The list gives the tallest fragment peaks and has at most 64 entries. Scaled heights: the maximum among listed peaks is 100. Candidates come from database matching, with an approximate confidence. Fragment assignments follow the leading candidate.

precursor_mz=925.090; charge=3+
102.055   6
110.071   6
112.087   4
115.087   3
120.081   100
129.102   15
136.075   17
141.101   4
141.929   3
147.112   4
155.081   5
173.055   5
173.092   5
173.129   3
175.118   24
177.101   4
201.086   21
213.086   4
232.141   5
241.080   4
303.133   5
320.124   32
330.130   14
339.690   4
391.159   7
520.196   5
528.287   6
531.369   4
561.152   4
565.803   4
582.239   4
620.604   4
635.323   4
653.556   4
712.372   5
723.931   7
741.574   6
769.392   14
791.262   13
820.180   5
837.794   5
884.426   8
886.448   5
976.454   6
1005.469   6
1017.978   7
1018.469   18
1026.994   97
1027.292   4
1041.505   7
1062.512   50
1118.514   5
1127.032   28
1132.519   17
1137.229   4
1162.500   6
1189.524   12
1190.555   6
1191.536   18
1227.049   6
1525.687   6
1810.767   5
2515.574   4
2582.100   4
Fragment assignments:
y1	175.118
y5	528.287
y7	712.372
y8	769.392
y11	1041.505
y19(2+)	884.426
y22(2+)	1026.994
y23(2+)	1062.512
y24(2+)	1127.032
b2	173.055
b3	320.124
b4	391.159
y22-H2O(2+)	1017.978
y22-NH3(2+)	1018.469
y24-NH3(2+)	1118.514
b25-H2O(2+)	1162.500
internal GP	155.081
internal AE-CO	173.092
internal AE	201.086
internal AEE	330.130
imm. E	102.055
imm. R-NH3	112.087
imm. F	120.081
Peptide call: DGFAEEAPSTSRGPGGSQGSQGPSPQGAR picked at isotope +1
Est. probability: 90%
Mods: none
Share of listed intensity explained: 65%
Measured neutral mass: 2772.248 Da (M+1 peak)
Order not fixed by the main ion series: D1-G2, P8-T10, S11-Q18, G19-Q21, P23-S24, P25-A28

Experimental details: Taxon: Homo sapiens. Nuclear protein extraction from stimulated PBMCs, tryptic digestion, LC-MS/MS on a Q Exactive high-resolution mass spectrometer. Sample conditions: material: peripheral blood mononuclear cells; treatment: inflammatory stimulation; extract: nuclear proteins; method: Q Exactive LC-MS/MS. The proteins underwent trypsin digestion. Acquired with HCD fragmentation.